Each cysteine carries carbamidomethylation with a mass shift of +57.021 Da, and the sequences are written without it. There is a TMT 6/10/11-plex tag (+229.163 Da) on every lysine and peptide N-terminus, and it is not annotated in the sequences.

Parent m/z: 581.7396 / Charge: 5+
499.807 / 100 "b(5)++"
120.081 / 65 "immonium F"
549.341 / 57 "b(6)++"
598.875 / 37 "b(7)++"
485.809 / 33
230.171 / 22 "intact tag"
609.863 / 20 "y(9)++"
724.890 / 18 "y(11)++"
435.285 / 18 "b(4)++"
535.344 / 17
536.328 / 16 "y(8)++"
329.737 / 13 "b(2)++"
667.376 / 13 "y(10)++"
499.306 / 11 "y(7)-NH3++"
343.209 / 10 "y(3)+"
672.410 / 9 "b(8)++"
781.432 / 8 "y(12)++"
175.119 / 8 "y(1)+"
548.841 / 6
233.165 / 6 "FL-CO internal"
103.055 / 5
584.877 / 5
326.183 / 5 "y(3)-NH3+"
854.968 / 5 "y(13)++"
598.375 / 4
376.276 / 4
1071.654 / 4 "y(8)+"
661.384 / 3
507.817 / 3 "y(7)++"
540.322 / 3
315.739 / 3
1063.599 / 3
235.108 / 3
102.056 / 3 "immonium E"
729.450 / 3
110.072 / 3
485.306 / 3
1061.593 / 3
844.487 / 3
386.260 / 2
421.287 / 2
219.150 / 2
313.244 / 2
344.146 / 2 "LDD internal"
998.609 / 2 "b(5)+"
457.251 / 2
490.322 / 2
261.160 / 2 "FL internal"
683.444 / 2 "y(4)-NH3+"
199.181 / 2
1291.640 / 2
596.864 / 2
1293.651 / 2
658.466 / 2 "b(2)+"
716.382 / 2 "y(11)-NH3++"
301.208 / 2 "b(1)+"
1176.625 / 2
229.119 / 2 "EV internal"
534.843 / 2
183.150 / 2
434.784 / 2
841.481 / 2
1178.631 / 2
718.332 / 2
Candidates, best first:
1) AKPNEVVFLDDFGSNLKPAR (confidence 0.99)
Mods: only the fixed ones; Chemical formula: C124[13C]12H217N30[15N]3O36; Monoisotopic mass: 2903.6478 Da; Error: +4.8 ppm; Share of listed intensity explained: 77%; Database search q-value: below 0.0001; Source protein: Bifunctional epoxide hydrolase 2 (Ephx2, P34914); Precursor neutral mass: 2903.662 Da

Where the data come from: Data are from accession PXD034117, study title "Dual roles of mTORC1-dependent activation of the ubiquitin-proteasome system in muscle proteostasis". Organism(s): Mus musculus. Sample details: material: skeletal muscle. Cleaved with trypsin. Instrument | Q Exactive HF.